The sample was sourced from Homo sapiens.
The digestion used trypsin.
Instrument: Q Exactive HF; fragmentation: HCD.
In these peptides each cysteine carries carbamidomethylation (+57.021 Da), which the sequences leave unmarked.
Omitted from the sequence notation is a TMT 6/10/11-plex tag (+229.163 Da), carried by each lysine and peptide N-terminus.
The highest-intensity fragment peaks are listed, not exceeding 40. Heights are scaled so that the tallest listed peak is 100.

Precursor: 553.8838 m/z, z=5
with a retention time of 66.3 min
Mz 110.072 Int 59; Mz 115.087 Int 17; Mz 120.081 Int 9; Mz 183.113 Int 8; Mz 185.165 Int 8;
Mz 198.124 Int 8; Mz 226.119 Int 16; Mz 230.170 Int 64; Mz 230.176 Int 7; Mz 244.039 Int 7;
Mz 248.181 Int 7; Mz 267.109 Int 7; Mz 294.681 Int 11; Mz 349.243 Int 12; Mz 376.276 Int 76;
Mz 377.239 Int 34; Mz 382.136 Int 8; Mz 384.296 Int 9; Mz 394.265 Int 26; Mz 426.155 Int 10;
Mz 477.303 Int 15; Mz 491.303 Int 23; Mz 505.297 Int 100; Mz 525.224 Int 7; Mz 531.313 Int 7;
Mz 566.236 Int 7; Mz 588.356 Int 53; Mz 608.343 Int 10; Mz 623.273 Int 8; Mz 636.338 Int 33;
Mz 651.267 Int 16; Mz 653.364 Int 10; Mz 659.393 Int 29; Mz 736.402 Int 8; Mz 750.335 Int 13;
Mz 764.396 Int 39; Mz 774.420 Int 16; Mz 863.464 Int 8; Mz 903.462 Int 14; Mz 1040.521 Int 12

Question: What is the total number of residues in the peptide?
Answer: It contains 20 residues.

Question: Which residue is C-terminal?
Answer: Lysine, symbol K.

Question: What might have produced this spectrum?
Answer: FQMQVLPQCGHAVHEDAPDK (99%)

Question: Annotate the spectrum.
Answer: {"376.276": "y1", "491.303": "y2", "588.356": "y3", "294.681": "y3 2+", "659.393": "y4", "774.420": "y5", "903.462": "y6", "1040.521": "y7", "377.239": "b1", "505.297": "b2", "636.338": "b3", "764.396": "b4", "863.464": "b5", "349.243": "a1", "477.303": "a2", "608.343": "a3", "736.402": "a4", "198.124": "internal-PQ-CO", "226.119": "internal-PQ", "267.109": "internal-HE", "382.136": "internal-HED", "426.155": "internal-CGHA", "651.267": "internal-PQCGHA", "110.072": "immonium H", "120.081": "immonium F", "230.170": "intact tag"}

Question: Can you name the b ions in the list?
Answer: b1, b2, b3, b4 and b5.

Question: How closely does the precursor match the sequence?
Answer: Referenced to the computed m/z of 553.8839, the error is -0.2 ppm.